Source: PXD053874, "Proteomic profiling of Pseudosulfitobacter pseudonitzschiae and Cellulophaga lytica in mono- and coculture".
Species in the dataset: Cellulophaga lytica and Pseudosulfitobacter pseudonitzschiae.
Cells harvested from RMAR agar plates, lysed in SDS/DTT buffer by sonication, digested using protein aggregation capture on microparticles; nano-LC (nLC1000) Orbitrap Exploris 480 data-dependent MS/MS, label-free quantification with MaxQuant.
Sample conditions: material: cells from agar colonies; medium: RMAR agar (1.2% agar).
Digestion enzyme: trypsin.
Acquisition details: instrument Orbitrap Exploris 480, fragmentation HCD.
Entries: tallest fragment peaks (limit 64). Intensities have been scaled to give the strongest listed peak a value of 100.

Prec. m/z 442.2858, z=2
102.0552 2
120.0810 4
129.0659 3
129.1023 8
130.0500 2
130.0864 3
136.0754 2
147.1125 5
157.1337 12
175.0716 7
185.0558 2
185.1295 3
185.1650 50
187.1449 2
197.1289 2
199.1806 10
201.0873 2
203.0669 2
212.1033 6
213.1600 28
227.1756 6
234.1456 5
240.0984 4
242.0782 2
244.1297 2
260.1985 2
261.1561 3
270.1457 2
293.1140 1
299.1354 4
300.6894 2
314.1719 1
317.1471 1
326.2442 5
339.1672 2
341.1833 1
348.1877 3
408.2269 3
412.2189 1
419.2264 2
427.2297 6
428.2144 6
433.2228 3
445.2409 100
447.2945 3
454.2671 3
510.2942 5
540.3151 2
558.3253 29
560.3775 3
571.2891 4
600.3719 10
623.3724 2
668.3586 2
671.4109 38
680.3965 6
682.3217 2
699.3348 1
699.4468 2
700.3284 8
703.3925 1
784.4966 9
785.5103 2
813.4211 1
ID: VLIIPNSK (confidence 0.99)
Chemical formula: C41H74N10O11
Precursor error: +3.6 ppm
Explained intensity: 71%
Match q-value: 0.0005
Organism: Cellulophaga lytica
Ions assigned: 129.1023 y(1)-H2O, 130.0864 y(1)-NH3, 147.1125 y(1), 185.1650 a(2), 199.1806 internal LI-CO, 212.1033 internal PN, 213.1600 b(2), 227.1756 internal LI, 234.1456 y(2), 299.1354 internal PNS, 326.2442 b(3), 348.1877 y(3), 412.2189 internal IPNS, 427.2297 y(4)-H2O, 428.2144 y(4)-NH3, 445.2409 y(4), 540.3151 y(5)-H2O, 558.3253 y(5), 671.4109 y(6), 784.4966 y(7)